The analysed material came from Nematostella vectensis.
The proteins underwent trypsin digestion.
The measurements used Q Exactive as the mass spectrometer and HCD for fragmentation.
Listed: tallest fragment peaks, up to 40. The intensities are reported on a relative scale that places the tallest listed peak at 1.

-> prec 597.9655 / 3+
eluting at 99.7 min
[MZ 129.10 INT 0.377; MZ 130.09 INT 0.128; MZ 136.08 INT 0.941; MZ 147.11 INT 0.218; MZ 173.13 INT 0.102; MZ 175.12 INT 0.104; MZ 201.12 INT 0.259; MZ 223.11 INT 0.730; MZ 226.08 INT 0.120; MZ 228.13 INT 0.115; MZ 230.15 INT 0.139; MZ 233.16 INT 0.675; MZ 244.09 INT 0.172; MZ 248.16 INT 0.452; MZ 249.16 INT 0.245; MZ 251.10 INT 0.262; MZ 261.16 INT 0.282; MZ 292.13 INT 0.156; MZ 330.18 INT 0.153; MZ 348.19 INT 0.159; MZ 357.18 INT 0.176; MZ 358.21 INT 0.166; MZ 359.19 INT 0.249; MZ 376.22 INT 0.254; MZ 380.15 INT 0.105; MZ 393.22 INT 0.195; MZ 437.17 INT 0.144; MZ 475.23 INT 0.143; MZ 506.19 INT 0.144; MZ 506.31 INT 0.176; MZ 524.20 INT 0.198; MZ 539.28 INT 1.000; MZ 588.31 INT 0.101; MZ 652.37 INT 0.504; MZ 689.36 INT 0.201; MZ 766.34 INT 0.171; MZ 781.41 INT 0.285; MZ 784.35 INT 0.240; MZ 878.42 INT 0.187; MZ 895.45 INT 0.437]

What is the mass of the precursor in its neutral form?
Subtract 1.00728 from the m/z and multiply the result by 3: 1790.875 Da.

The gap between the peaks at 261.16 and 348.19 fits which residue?
The gap comes to 87.03. The residue that fits is serine (S), residue mass 87.03.

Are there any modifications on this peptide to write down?
No, nothing to report.

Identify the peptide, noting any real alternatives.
{"IFSYGTDINELYQTK": 0.99}

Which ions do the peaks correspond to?
y1 147.11; y2 248.16; y3 376.22; y4 539.28; y5 652.37; y6 781.41; y7 895.45; b2 261.16; b3 348.19; b7 784.35; y1-H2O 129.10; y1-NH3 130.09; y2-H2O 230.15; y3-H2O 358.21; y3-NH3 359.19; y7-NH3 878.42; b3-H2O 330.18; b7-H2O 766.34; a2 233.16; internal SY-CO 223.11; internal NE-H2O 226.08; internal IN 228.13; internal NE 244.09; internal SY 251.10; internal YQ 292.13; internal INE 357.18; internal YGTD 437.17; immonium Y 136.08

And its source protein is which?
Uncharacterized protein (NEMVEDRAFT_v1g114899, A7SE54), residues 62 to 76.

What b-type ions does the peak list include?
b2, b3 and b7.

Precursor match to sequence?
Expected m/z 597.9648; deviation +1.1 ppm.